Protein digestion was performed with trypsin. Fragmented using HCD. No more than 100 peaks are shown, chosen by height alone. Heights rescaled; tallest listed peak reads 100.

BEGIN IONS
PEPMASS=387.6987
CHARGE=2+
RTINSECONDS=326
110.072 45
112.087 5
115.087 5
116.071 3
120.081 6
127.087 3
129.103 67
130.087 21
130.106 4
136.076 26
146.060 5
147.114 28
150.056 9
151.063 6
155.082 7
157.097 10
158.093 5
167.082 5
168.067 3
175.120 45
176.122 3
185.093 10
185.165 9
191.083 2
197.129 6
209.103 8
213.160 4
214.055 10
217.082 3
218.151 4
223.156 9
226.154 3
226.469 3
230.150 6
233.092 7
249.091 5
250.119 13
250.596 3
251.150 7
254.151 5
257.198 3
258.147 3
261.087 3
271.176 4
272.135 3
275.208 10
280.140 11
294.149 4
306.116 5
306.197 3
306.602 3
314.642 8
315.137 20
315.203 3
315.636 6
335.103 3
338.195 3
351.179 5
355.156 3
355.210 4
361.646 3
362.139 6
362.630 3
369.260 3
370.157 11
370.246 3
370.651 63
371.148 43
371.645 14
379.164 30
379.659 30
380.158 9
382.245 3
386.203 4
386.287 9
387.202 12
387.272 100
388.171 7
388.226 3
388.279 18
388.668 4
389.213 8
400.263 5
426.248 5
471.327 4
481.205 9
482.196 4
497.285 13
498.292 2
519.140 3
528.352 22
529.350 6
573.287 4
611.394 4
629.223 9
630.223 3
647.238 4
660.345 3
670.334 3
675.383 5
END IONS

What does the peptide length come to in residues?
It has 7 residues.

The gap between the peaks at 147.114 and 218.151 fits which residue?
Taking the difference yields 71.037, in agreement with alanine (A), residue mass 71.037.

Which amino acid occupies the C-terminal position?
Lysine [K].

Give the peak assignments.
147.114 y1, 218.151 y2, 355.210 y3, 426.248 y4, 497.285 y5, 660.345 y6, 129.103 y1-H2O, 130.087 y1-NH3, 261.087 b2-NH3, 250.119 a2, 280.140 int. AAH, 351.179 int. AAHA, 110.072 immonium H, 136.076 immonium Y, 130.106 y1-H2O M+1, 498.292 y5 M+1

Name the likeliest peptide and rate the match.
NYAAHAK
Estimated confidence: very strong

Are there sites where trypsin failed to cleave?
None.

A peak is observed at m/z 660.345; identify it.
m/z 660.345, ion y6, the last 6 residues (YAAHAK), charge 1+.

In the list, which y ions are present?
y1, y2, y3, y4, y5 and y6.